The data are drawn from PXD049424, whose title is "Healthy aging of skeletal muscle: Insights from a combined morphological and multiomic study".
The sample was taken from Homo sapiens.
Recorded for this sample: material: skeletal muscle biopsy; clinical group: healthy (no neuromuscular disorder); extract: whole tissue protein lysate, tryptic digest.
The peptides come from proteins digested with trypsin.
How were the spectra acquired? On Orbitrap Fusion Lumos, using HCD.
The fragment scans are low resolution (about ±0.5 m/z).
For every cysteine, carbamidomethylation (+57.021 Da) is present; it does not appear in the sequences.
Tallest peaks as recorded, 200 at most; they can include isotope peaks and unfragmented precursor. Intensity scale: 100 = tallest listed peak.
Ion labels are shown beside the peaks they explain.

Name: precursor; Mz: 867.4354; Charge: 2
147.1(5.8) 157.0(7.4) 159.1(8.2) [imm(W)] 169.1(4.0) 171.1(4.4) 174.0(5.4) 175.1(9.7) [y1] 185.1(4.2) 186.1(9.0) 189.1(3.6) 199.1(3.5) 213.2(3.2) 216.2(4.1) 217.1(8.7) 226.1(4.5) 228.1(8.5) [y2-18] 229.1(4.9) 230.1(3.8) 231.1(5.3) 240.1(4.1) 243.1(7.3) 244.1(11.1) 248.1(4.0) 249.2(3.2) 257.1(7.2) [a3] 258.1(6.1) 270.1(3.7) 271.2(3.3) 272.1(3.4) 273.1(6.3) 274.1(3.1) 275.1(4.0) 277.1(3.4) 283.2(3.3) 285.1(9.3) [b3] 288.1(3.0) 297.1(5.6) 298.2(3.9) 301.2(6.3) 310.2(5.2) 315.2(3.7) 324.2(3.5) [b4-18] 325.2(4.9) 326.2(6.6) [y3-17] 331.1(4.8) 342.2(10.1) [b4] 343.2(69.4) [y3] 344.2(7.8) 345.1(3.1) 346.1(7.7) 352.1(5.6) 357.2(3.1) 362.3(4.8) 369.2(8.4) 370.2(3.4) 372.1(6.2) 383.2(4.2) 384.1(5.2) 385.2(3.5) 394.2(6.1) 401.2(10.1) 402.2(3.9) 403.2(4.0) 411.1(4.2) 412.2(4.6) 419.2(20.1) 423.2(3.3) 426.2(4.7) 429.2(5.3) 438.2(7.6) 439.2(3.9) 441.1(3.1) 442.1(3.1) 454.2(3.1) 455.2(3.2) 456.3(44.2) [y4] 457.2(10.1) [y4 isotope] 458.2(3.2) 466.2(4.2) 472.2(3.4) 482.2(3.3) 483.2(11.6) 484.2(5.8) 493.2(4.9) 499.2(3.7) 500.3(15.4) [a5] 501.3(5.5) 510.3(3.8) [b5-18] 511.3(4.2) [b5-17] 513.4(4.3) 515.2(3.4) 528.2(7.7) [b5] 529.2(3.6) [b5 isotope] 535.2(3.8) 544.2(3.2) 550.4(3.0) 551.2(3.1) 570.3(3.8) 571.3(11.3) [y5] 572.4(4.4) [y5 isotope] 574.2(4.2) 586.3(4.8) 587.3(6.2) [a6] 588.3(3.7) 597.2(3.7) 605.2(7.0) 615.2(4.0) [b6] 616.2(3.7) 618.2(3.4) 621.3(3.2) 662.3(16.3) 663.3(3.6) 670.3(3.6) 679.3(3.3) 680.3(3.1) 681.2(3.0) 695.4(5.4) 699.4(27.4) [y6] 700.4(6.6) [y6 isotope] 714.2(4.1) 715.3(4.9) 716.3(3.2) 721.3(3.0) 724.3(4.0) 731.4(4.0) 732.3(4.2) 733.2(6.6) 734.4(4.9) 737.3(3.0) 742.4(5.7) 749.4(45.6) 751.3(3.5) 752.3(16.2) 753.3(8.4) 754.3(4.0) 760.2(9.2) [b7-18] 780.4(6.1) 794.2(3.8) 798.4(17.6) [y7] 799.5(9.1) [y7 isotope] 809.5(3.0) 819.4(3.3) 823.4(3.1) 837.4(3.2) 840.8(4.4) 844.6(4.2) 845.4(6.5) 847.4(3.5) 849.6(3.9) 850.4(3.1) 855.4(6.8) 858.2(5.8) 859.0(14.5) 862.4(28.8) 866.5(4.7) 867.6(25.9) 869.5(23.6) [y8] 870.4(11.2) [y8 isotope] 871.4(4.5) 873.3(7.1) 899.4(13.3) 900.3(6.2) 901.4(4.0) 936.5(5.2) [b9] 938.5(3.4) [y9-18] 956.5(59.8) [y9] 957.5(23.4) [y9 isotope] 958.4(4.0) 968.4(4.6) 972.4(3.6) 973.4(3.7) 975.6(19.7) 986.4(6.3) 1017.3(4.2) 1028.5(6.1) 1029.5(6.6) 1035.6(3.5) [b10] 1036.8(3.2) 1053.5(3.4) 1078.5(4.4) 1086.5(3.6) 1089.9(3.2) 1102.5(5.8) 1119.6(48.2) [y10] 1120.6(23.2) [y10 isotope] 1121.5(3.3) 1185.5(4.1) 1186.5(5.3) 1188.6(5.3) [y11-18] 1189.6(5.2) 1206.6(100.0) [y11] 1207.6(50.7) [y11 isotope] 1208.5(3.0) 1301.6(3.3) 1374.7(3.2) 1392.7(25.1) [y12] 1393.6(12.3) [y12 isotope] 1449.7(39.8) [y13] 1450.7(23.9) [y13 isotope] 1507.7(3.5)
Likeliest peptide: VGQGWSYSAVQDIPAR
Certainty: confident
Modified residues: none
Error: +1.7 ppm
Share of listed intensity explained: 47%
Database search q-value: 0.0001
Source protein: Ryanodine receptor 1 (RYR1, P21817)
Location: 1000-1015
Residues whose order the peaks leave open: V1-Q3, P14-A15